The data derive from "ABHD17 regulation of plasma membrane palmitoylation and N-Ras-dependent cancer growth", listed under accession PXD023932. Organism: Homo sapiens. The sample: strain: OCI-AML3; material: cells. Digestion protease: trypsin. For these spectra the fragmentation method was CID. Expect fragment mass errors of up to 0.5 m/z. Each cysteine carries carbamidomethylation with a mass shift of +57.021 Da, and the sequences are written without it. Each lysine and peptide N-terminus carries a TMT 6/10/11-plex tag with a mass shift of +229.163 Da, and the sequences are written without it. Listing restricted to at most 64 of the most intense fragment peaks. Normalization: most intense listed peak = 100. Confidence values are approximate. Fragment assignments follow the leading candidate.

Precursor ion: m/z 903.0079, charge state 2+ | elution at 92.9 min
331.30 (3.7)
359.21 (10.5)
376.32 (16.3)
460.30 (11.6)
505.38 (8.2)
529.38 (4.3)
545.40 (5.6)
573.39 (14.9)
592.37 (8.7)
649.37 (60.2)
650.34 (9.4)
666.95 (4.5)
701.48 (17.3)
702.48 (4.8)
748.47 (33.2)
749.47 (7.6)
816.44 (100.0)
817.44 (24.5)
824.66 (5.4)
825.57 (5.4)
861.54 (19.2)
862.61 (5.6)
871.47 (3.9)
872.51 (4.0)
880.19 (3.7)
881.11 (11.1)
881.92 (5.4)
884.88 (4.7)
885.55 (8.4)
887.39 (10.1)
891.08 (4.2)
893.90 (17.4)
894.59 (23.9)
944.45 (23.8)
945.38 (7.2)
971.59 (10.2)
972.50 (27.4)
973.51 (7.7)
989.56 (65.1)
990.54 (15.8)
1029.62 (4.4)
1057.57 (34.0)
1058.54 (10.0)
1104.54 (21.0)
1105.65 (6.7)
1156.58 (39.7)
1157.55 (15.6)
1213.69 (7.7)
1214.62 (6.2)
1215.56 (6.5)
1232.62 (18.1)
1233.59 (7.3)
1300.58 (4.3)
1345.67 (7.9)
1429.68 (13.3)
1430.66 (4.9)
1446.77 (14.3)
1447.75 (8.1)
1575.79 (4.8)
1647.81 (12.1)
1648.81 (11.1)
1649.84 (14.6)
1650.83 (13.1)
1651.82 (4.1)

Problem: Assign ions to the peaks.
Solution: 331.30 a1, 359.21 b1, 376.32 y1, 460.30 b2, 505.38 y2, 545.40 a3, 573.39 b3, 592.37 y3, 649.37 y4, 650.34 y4 isotope, 701.48 b4, 702.48 b4 isotope, 748.47 y5, 749.47 y5 isotope, 816.44 b5, 817.44 b5 isotope, 861.54 y6, 862.61 y6 isotope, 893.90 precursor-H2O²⁺, 944.45 b6, 945.38 b6 isotope, 971.59 y7-H2O, 972.50 y7-NH3, 973.51 y7-NH3 isotope, 989.56 y7, 990.54 y7 isotope, 1029.62 a7, 1057.57 b7, 1058.54 b7 isotope, 1104.54 y8, 1105.65 y8 isotope, 1156.58 b8, 1157.55 b8 isotope, 1213.69 b9, 1215.56 y9-NH3, 1232.62 y9, 1233.59 y9 isotope, 1300.58 b10, 1345.67 y10, 1429.68 b11, 1430.66 b11 isotope, 1446.77 y11, 1447.75 y11 isotope

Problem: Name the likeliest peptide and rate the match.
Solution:
1. ETIQDQLVGSEK, secure